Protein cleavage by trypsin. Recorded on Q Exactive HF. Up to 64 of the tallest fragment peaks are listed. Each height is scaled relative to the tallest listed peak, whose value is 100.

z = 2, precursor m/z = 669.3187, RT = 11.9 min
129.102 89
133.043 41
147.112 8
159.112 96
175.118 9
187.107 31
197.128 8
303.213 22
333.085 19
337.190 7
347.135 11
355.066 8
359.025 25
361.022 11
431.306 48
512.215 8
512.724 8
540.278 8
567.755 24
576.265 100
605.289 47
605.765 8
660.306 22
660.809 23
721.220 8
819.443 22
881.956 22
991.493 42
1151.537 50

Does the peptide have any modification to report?
Reportable modification: yes; carbamidomethylation on C3 and carbamidomethylation on C6.

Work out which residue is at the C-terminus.
Lysine [K].

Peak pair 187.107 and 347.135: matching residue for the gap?
Spacing 160.028 -> cysteine (C) with carbamidomethylation, residue mass 160.031.

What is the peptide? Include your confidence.
SVC(cam)GDC(cam)LDKRK, 0.99

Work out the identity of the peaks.
129.102 is y(1)-H2O, 133.043 is Imm-C(cam), 147.112 is y(1), 159.112 is a(2), 187.107 is b(2), 303.213 is y(2), 333.085 is C(cam)GD internal, 347.135 is b(3), 431.306 is y(3), 567.755 is y(9)-NH3++, 576.265 is y(9)++, 660.306 is precursor-H2O++, 660.809 is precursor-NH3++, 819.443 is y(6), 991.493 is y(8)

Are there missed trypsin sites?
Uncut after K9 and R10; total 2.